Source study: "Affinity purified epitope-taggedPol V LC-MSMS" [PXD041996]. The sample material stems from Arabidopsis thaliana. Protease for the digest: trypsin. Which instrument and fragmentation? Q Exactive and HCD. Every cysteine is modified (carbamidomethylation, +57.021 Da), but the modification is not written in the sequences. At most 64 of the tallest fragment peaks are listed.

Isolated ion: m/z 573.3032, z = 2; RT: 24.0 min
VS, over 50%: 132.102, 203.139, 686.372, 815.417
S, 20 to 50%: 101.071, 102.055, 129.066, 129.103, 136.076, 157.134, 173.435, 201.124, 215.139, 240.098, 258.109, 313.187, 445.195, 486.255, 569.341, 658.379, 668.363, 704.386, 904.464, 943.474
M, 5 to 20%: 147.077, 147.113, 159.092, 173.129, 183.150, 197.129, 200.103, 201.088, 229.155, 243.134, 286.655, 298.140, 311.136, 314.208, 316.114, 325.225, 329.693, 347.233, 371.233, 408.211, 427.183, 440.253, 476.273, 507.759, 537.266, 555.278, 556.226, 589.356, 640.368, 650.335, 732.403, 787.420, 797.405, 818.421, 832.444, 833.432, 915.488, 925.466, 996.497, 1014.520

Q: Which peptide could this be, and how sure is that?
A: KIEDSIEQAI
Reliability: very likely, 90%
Could also be: -

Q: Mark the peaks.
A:
m/z 132.102: y1
m/z 203.139: y2
m/z 371.233: b3
m/z 486.255: b4
m/z 686.372: b6
m/z 815.417: b7
m/z 408.211: b7++
m/z 943.474: b8
m/z 1014.520: b9
m/z 507.759: b9++
m/z 313.187: y3-H2O
m/z 555.278: b5-H2O
m/z 668.363: b6-H2O
m/z 797.405: b7-H2O
m/z 925.466: b8-H2O
m/z 996.497: b9-H2O
m/z 658.379: a6
m/z 787.420: a7
m/z 173.129: internal SI-CO
m/z 200.103: internal QA
m/z 201.124: internal SI
m/z 215.139: internal IE-CO
m/z 240.098: internal EQ-H2O
m/z 243.134: internal IE
m/z 258.109: internal EQ
m/z 445.195: internal IEDS
m/z 101.071: immonium Q
m/z 102.055: immonium E

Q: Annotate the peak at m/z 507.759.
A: m/z 507.759 is due to b9++, that is, the first 9 residues (KIEDSIEQA), charge 2+.